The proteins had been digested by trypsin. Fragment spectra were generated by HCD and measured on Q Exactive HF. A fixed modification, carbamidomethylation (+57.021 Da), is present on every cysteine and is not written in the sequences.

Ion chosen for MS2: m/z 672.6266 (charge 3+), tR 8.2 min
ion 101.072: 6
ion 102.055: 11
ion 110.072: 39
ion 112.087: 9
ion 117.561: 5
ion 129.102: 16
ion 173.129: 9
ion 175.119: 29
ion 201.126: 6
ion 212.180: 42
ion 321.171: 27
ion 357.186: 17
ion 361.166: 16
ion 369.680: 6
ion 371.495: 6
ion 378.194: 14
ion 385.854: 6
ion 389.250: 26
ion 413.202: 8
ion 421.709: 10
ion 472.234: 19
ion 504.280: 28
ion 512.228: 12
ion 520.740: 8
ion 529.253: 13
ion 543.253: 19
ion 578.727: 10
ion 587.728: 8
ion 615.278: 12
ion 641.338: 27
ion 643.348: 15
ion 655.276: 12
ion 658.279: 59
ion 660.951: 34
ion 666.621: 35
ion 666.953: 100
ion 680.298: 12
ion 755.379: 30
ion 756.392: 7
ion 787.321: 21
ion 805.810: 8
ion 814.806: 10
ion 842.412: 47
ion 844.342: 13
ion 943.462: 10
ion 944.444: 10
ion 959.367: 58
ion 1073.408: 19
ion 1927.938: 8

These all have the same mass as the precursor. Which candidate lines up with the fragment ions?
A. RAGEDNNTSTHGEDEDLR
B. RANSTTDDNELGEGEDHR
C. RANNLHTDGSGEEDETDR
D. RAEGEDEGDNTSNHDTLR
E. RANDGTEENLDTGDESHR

D, that is, RAEGEDEGDNTSNHDTLR. Series b and y, matched ions: 1 for A, 1 for B, 1 for C, 21 for D and 2 for E.

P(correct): 99%
Assignments:
imm E: 102.055
imm H: 110.072
imm R-NH3: 112.087
y1: 175.119
y5++: 321.171
b3: 357.186
y6-NH3++: 369.680
y6++: 378.194
y3: 389.250
y7++: 421.709
y8++: 472.234
y4: 504.280
y9-NH3++: 520.740
y9++: 529.253
b5: 543.253
b11-H2O++: 578.727
b11++: 587.728
y11++: 615.278
y5: 641.338
b6: 658.279
prec-H2O+++: 666.621
prec-NH3+++: 666.953
y6: 755.379
b7: 787.321
y7: 842.412
b8: 844.342
y8: 943.462
b9: 959.367
b10: 1073.408